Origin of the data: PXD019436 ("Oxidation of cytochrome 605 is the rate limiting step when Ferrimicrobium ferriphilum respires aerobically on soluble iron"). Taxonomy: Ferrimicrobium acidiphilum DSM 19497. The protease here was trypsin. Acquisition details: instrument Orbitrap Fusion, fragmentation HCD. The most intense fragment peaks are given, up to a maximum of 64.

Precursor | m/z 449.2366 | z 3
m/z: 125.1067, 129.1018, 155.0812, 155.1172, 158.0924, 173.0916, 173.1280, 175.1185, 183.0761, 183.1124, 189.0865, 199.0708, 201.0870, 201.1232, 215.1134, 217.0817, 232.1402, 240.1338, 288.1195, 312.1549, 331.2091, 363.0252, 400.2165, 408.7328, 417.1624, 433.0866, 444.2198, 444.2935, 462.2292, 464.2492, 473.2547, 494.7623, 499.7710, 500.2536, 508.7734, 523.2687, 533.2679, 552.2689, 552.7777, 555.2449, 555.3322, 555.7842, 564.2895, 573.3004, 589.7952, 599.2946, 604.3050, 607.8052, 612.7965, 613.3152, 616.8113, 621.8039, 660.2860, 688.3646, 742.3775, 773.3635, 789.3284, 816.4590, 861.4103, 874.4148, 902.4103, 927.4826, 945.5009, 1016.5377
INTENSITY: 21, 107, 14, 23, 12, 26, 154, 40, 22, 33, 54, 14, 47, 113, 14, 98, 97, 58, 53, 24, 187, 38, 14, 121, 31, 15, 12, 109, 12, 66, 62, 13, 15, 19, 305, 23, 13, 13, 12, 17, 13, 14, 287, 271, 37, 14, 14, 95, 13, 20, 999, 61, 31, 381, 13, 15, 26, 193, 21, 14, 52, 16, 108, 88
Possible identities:
- LSEAEKDEIVGR	almost certain, 99%
Theoretical neutral mass: 1344.6885 Da | Precursor error: -0.4 ppm | Share of listed intensity explained: 80% | Backbone bonds with an ion: 11 of 11 | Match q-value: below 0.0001 | Source protein: Integration host factor-like helix-two turn-helix domain-containing protein (FEAC_19520, A0A0D8FVS0) | Protein positions: 44-55 | Observed mass: 1344.688 Da | Cleavage: one end was not made by the enzyme
What each peak is: y1 = 175.1185; y2 = 232.1402; y3 = 331.2091; y4 = 444.2935; y6 = 688.3646; y7 = 816.4590; y7^2 = 408.7328; y8 = 945.5009; y8^2 = 473.2547; y9 = 1016.5377; y9^2 = 508.7734; y11^2 = 616.8113; b2 = 201.1232; b7 = 773.3635; b8 = 902.4103; y1-NH3 = 158.0924; y2-NH3 = 215.1134; y7-NH3^2 = 400.2165; y8-H2O = 927.4826; y8-H2O^2 = 464.2492; y9-H2O^2 = 499.7710; y10-H2O^2 = 564.2895; y11-H2O^2 = 607.8052; b2-H2O = 183.1124; b3-H2O = 312.1549; a2 = 173.1280; a8 = 874.4148; internal EA-CO = 173.0916; internal EA-H2O = 183.0761; internal SE-CO = 189.0865; internal SE-H2O = 199.0708; internal EA = 201.0870; internal SE = 217.0817; internal SEA = 288.1195; internal SEAE = 417.1624